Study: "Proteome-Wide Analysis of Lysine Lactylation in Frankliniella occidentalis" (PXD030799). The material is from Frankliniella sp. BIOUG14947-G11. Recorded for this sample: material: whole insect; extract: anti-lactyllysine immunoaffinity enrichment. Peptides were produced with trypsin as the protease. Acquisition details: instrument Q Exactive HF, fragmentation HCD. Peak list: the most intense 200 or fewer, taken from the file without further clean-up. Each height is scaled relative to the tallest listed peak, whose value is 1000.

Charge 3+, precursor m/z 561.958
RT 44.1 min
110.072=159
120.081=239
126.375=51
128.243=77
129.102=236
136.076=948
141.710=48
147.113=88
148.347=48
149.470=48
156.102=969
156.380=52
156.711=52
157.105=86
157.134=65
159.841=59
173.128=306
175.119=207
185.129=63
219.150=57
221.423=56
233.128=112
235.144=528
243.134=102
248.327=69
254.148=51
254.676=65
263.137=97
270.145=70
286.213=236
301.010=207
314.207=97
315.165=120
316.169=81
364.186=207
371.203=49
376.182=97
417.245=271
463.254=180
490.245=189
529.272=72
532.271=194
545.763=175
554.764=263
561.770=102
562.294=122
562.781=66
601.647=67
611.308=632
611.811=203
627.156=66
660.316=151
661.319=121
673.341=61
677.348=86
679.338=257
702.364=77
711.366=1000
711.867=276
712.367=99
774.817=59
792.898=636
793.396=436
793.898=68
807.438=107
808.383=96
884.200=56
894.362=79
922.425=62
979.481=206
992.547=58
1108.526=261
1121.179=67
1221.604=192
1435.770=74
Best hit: VYK(+72.02)LEGDKFDLER (90%)
Mods: lactylation on K3
Calculated mass: 1682.8516 Da
Intensity explained: 63%
Backbone bonds with an ion: 10 of 12
Order taken from the database: G6-D7, L11-E12
What each peak is: 120.081: imm F | 136.076: imm Y | 175.119: y(1) | 235.144: a(2) | 243.134: int LE | 263.137: b(2) | 286.213: int K(+72.02)L-CO | 314.207: int K(+72.02)L | 364.186: int YK(+72.02) | 417.245: y(3) | 463.254: b(3) | 490.245: y(8)++ | 532.271: y(4) | 545.763: y(9)-H2O++ | 554.764: y(9)++ | 611.308: y(10)++ | 611.811: y(10)++ iso1 | 679.338: y(5) | 702.364: y(11)-H2O++ | 711.366: y(11)++ | 711.867: y(11)++ iso1 | 712.367: y(11)++ iso2 | 792.898: y(12)++ | 793.396: y(12)++ iso1 | 793.898: y(12)++ iso2 | 807.438: y(6) | 979.481: y(8) | 1108.526: y(9) | 1221.604: y(10)